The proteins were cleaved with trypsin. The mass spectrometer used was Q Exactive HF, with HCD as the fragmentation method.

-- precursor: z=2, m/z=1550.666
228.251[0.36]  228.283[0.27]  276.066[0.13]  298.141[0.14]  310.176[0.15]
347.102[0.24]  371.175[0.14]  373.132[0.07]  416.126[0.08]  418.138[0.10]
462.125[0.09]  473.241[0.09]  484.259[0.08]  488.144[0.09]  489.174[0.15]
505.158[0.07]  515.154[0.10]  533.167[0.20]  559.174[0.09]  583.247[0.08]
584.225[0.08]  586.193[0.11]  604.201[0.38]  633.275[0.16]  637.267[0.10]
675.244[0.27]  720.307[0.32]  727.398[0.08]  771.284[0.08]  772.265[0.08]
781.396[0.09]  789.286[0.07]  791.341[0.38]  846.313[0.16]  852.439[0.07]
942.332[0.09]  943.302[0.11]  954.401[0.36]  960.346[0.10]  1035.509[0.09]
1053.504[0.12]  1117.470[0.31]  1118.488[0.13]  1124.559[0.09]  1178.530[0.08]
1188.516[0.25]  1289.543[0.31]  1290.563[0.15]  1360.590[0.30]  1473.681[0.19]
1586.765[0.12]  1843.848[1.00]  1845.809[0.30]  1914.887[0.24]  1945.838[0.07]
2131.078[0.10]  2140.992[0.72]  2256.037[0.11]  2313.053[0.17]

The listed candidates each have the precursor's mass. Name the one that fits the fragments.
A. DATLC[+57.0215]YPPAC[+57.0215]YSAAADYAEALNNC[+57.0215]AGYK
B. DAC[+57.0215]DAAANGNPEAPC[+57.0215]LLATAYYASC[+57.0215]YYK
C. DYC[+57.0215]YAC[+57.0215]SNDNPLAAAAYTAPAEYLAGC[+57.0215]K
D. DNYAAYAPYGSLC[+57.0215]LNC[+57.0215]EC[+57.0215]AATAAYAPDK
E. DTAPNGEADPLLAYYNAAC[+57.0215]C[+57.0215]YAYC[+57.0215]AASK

Choice B, DAC[+57.0215]DAAANGNPEAPC[+57.0215]LLATAYYASC[+57.0215]YYK.

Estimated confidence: 99%
Marked peaks: {"y2": 310.176, "y3": 473.241, "y4": 633.275, "y5": 720.307, "y6": 791.341, "y7": 954.401, "y8": 1117.470, "y9": 1188.516, "y10": 1289.543, "y11": 1360.590, "y12": 1473.681, "y13": 1586.765, "y15": 1843.848, "y16": 1914.887, "y18": 2140.992, "b3": 347.102, "b4": 462.125, "b5": 533.167, "b6": 604.201, "b7": 675.244, "b8": 789.286, "b9": 846.313, "b10": 960.346, "b5-H2O": 515.154, "b6-H2O": 586.193, "b8-H2O": 771.284, "b8-NH3": 772.265, "b10-H2O": 942.332, "int. C[+57.0215]D": 276.066, "int. PEA": 298.141, "int. PC[+57.0215]L": 371.175, "int. AC[+57.0215]DA": 418.138, "int. PC[+57.0215]LL": 484.259}